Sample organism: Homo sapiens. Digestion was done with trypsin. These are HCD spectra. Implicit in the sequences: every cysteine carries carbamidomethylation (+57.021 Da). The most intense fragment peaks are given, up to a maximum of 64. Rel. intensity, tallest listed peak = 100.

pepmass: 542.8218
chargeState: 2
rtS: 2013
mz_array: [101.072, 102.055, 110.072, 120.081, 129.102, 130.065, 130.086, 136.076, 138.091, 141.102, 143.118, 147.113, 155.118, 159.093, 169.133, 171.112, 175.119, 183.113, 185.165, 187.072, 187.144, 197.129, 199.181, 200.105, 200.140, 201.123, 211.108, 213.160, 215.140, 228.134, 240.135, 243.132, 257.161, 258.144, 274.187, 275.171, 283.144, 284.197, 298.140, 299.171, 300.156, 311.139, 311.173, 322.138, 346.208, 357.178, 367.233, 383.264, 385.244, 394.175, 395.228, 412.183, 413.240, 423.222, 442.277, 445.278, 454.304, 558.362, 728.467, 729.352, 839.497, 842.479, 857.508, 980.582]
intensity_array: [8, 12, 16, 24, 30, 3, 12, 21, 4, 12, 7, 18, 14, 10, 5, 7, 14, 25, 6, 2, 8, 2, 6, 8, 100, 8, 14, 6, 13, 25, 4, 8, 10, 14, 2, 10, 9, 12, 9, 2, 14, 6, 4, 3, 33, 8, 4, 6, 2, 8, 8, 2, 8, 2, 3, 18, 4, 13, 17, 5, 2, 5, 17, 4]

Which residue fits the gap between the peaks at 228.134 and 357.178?
A gap of 129.044 fits glutamate (E), residue mass 129.043.

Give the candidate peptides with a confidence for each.
NLEGIIVAQK, 99%

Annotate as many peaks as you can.
147.113 (y1) | 275.171 (y2) | 346.208 (y3) | 445.278 (y4) | 558.362 (y5) | 728.467 (y7) | 857.508 (y8) | 228.134 (b2) | 357.178 (b3) | 129.102 (y1-H2O) | 130.086 (y1-NH3) | 257.161 (y2-H2O) | 258.144 (y2-NH3) | 839.497 (y8-H2O) | 211.108 (b2-NH3) | 200.140 (a2) | 143.118 (internal GI-CO) | 171.112 (internal GI) | 185.165 (internal IV-CO) | 187.072 (internal EG) | 200.105 (internal AQ) | 213.160 (internal IV) | 215.140 (internal LE-CO) | 243.132 (internal LE) | 284.197 (internal GII) | 299.171 (internal VAQ) | 300.156 (internal LEG) | 383.264 (internal GIIV) | 413.240 (internal LEGI) | 101.072 (Imm-Q) | 102.055 (Imm-E)